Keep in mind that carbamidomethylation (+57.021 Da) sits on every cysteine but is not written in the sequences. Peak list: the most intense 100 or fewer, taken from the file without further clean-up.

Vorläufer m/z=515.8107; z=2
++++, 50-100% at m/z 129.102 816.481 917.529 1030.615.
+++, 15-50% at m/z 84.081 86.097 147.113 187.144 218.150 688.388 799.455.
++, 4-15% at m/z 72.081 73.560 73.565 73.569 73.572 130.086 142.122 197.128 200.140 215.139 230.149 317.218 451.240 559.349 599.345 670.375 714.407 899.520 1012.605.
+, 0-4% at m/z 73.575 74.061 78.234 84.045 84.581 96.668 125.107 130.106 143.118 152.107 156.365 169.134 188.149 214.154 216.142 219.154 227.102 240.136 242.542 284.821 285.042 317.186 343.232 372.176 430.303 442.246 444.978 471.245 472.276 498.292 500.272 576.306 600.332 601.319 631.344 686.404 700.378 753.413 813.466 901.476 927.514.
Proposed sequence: LTKEEIVAK
ID confidence: very high
Modifications: none
Molecular formula: C46H83N11O15
Theoretical neutral mass: 1029.6070 Da
Precursor error: -0.2 ppm
Matched intensity: 86%
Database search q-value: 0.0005
Taxon: Nematostella vectensis
Observed mass: 1029.607 Da
Stretches of unproven order: none
Annotation: Imm-V at 72.081 | Imm-T at 74.061 | Imm-E-H2O at 84.045 | Imm-K-NH3 at 84.081 | Imm-L/I at 86.097 | y1-H2O at 129.102 | y1-NH3 at 130.086 | y1-H2O 13C at 130.106 | y1 at 147.113 | a2 at 187.144 | a2 13C at 188.149 | b2-H2O at 197.128 | y2-H2O at 200.140 | b2 at 215.139 | b2 13C at 216.142 | y2 at 218.150 | y2 13C at 219.154 | internal TK at 230.149 | y3 at 317.218 | b3 at 343.232 | internal EEI at 372.176 | y4 at 430.303 | internal EEIV at 471.245 | b4 at 472.276 | internal KEEI at 500.272 | y5 at 559.349 | b5 at 601.319 | y6-H2O at 670.375 | a6 at 686.404 | y6 at 688.388 | b6 at 714.407 | y7-NH3 at 799.455 | b7 at 813.466 | y7 at 816.481 | y8-H2O at 899.520 | y8 at 917.529 | precursor at 1030.615

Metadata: Organism: Nematostella vectensis. Cleaved with trypsin. What were the spectra measured on? Q Exactive. The peak lists were processed by MaxQuant, which moves fragments of known charge to their 1+ m/z.